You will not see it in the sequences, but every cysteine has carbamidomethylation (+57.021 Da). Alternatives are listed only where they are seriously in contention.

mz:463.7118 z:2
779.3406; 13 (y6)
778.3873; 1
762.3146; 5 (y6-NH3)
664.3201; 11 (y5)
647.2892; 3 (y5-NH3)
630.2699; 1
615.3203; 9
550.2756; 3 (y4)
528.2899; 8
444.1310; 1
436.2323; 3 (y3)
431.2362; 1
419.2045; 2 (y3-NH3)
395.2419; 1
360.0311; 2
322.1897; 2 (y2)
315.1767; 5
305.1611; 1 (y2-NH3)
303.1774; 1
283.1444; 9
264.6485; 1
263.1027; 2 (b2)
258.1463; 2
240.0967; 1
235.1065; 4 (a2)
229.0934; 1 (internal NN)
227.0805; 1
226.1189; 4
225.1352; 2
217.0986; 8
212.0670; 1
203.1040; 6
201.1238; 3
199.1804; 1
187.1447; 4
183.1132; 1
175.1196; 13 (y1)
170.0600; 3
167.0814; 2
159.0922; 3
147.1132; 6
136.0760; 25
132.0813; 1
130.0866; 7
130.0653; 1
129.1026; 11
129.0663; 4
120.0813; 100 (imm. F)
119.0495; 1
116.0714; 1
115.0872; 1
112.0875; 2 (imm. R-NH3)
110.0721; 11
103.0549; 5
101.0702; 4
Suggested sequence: FDNNNFR [99%]
PTMs: none
Calculated mass: 925.4042 Da
Matched intensity: 50%
Bond coverage: 6 of 6
Order not fixed by the main ion series: none

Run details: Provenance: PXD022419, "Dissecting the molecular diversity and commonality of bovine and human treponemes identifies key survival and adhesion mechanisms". Conditions of this sample: material: cell pellet. Cleaved with trypsin. Mass spectrometer used: Q Exactive.